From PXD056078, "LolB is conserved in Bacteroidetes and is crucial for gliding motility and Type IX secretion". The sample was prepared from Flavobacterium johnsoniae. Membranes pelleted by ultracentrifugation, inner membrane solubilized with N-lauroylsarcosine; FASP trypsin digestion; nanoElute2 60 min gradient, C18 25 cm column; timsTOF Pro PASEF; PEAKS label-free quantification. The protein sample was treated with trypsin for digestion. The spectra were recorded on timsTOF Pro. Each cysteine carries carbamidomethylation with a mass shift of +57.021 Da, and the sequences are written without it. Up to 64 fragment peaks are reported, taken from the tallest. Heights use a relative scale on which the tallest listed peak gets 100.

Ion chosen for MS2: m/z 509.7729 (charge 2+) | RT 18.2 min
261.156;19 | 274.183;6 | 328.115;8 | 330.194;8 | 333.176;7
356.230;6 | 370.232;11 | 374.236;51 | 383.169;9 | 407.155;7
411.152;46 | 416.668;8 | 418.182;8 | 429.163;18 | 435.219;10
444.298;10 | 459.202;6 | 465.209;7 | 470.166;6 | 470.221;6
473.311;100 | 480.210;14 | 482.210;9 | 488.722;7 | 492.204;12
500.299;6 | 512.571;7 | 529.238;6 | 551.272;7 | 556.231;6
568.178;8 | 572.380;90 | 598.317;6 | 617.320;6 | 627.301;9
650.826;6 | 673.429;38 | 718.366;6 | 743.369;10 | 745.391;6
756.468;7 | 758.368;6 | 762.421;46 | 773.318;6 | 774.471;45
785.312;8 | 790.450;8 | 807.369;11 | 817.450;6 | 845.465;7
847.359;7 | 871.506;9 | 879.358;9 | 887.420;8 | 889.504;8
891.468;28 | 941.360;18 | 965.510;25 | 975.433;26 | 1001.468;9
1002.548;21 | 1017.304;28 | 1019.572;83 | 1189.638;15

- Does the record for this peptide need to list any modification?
  No reportable modification.

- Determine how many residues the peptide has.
  A total of 9 residues.

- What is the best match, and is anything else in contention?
  1) EESLSVVQK, probability 0.98

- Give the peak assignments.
  328.12 b3-H2O
356.23 y3-H2O
473.31 y4
627.30 b6-H2O
673.43 y6
889.50 y8